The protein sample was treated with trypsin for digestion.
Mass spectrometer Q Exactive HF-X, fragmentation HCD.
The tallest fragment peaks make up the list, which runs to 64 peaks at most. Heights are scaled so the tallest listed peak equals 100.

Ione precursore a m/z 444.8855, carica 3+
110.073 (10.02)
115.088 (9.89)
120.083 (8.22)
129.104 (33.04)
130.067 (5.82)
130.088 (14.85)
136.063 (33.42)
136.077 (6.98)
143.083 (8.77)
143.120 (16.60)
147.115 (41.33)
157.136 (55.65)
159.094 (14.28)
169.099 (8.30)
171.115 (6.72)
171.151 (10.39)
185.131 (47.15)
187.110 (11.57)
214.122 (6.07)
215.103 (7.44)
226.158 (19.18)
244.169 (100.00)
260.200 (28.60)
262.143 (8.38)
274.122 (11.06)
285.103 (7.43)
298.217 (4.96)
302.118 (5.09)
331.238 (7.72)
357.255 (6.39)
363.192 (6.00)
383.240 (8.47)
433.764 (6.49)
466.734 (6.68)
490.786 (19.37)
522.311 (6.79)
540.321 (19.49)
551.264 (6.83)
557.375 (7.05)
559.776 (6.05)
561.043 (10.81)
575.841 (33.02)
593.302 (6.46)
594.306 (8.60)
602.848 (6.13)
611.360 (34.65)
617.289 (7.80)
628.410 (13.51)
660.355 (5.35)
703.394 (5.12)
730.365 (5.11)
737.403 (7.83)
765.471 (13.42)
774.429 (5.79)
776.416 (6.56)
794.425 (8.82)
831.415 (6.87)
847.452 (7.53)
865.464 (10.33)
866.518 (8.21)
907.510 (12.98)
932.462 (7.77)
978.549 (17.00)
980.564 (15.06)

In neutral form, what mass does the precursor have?
Neutral mass: 1331.635 Da; formula: (m/z − 1.00728) × 3.

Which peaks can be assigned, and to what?
ion	m/z
y1	147.115
y2	262.143
y3	363.192
y5	593.302
y6	730.365
y7	831.415
y8	932.462
y8^2+	466.734
y9^2+	559.776
y10^2+	617.289
b2	215.103
y1-18	129.104
y1-17	130.088
y9-17^2+	551.264
a2	187.110
Imm-H	110.073
Imm-W	159.094

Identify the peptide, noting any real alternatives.
VDWTTHMVTDK (near certain, 99%)
Looks chimeric with: IAAVNTHASLLPK [z=3] - b2 185.131, y2 244.169, y3 357.255, y5 557.375, y6 628.410, y7 765.471, b9 865.464, y8 866.518, b10 978.549, y9 980.564